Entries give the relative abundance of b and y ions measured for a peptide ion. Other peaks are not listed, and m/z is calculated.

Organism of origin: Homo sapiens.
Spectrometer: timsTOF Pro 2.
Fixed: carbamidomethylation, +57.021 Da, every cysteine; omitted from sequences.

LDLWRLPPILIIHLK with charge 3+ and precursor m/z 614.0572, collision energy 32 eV
342.695  87% "b5++"
397.256  50% "y3"
447.763  66% "b7++"
496.290  59% "b8++"
510.340  31% "y4"
522.352  75% "y9++"
609.374  21% "b10++"
623.424  38% "y5"
684.383  42% "b5"
736.508  69% "y6"
749.985  37% "y12++"
797.467  100% "b6"
806.527  76% "y13++"
849.592  28% "y7"
864.040  42% "y14++"
946.645  39% "y8"
991.572  64% "b8"
1043.698  27% "y9"
1104.656  25% "b9"

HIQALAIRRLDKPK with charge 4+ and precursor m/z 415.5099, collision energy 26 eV
244.166  7% "y2"
251.150  94% "b2"
372.261  60% "y3"
378.740  100% "y6++"
379.209  76% "b3"
450.246  26% "b4"
548.851  65% "y9++"
600.372  8% "y5"
605.393  74% "y10++"
640.912  99% "y11++"
644.386  46% "b11++"
704.941  87% "y12++"

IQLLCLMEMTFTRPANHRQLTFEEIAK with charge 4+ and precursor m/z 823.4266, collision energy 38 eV
242.150  39% "b2"
355.234  100% "b3"
468.318  39% "b4"
589.319  47% "y5"
628.349  29% "b5"
686.373  64% "y11++"
741.433  30% "b6"
819.414  50% "b13++"
1078.578  45% "y9"
1107.061  36% "b18++"
1275.633  26% "y21++"
1412.191  9% "y23++"

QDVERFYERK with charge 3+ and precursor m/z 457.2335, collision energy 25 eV
432.257  52% "y3"
514.270  80% "y7++"
563.804  45% "y8++"
595.320  6% "y4"
621.317  100% "y9++"
742.388  55% "y5"